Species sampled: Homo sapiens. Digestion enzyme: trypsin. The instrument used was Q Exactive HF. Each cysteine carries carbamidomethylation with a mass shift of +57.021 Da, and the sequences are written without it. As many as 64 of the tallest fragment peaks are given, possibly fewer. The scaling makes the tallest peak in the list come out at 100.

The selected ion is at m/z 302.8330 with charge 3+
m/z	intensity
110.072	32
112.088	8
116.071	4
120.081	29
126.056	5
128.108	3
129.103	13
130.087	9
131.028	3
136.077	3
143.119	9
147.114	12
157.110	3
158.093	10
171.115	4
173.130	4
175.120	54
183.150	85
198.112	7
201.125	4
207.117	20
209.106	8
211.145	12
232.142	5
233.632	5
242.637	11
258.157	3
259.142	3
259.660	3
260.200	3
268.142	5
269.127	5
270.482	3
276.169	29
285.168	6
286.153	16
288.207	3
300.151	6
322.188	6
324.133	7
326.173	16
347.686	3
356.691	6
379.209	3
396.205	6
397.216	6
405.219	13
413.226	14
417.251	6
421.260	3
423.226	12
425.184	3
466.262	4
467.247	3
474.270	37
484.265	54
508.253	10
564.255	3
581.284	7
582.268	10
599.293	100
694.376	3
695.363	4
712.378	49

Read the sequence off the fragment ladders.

The precursor sits at m/z 302.8330 with charge 3+, so the neutral mass is 905.477 Da.

Take water plus a proton (19.018) as the start and read the y series from the C-terminus:
y1 175.120: +156.102 = R
y2 276.169: +101.049 = T
y3 413.226: +137.057 = H
y4 484.265: +71.039 = A
y5 599.293: +115.028 = D
y6 712.378: +113.085 = L/I
What is left from the last y ion to MH+: 194.11 = perhaps P + P

What the steps support is {194.11}LDAHTR; they leave the rest open. L is written for L/I.

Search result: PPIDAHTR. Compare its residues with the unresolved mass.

PP weighs 194.106, for the gap of 194.11.
The peptide's calculated mass is 905.472 Da.

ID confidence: very high, 99%
Interpreted peaks: 110.072 immonium H, 112.088 immonium R-NH3, 157.110 y1-H2O, 158.093 y1-NH3, 175.120 y1, 183.150 internal-PI-CO, 198.112 y3-H2O++, 207.117 y3++, 209.106 internal-AH, 211.145 internal-PI, 233.632 y4-H2O++, 242.637 y4++, 258.157 y2-H2O, 259.142 y2-NH3, 270.482 y7+++, 276.169 y2, 300.151 y5++, 324.133 internal-DAH, 326.173 internal-PID, 347.686 y6-H2O++, 356.691 y6++, 396.205 y3-NH3, 405.219 y7++, 413.226 y3, 423.226 b4, 484.265 y4, 581.284 y5-H2O, 582.268 y5-NH3, 599.293 y5, 712.378 y6